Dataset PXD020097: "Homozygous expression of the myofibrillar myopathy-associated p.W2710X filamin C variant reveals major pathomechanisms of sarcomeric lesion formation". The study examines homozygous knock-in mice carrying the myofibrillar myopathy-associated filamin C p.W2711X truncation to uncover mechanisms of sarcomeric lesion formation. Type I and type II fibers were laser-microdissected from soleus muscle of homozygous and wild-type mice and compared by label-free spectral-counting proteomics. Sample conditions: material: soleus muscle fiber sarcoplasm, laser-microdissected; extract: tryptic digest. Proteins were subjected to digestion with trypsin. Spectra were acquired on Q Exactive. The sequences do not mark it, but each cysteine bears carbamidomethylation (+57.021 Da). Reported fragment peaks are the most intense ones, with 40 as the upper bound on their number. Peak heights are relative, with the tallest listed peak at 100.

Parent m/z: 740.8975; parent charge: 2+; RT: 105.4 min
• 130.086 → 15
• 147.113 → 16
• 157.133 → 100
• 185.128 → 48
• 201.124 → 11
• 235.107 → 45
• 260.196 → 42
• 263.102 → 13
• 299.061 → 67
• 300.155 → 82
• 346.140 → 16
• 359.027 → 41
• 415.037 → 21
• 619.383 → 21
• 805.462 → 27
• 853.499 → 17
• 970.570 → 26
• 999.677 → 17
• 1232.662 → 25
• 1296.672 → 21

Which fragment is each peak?
147.113 is y1 +K | 260.196 is y2 +L | 619.383 is y5 +LM(ox)V | 805.462 is y6 +W | 1296.672 is y10 | 185.128 is b2 +AL | 300.155 is b3 +D | 130.086 is y1-17 | 970.570 is y8-64 | 1232.662 is y10-64 | 157.133 is a2 | 235.107 is internal-DF-28 | 263.102 is internal-DF

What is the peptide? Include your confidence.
{"ALDFTQWLM(ox)VLK": "confident"}

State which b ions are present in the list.
b2 and b3.